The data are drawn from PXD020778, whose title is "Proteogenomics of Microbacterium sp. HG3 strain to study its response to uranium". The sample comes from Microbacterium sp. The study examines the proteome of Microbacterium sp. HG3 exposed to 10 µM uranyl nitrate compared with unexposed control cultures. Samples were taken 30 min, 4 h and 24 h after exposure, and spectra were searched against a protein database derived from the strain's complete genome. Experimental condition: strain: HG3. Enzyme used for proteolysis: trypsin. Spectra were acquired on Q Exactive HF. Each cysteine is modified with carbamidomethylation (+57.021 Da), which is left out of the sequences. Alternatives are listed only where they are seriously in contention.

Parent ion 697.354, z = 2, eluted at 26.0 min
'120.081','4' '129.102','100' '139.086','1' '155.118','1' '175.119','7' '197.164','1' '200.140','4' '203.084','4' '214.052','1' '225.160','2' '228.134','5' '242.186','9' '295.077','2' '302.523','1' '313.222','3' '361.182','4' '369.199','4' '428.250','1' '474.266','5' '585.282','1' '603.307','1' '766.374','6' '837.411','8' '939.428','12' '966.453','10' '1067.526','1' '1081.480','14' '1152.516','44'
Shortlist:
- LKADEAYEIGER [very high, 99%]
Modified residues: none
Theoretical neutral mass: 1392.6885 Da
Matched intensity: 46%
Bond coverage: 9 of 11
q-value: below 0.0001
Neutral mass: 1392.693 Da
Order not fixed by the main ion series: L1-K2, G10-E11
Peak annotations: y1+ = 175.119, internal-KA = 200.140, b2-NH3+ = 225.160, b2+ = 242.186, b3+ = 313.222, y3+ = 361.182, b4+ = 428.250, y4+ = 474.266, y5+ = 603.307, y6+ = 766.374, y7+ = 837.411, y8+ = 966.453, y9+ = 1081.480, y10+ = 1152.516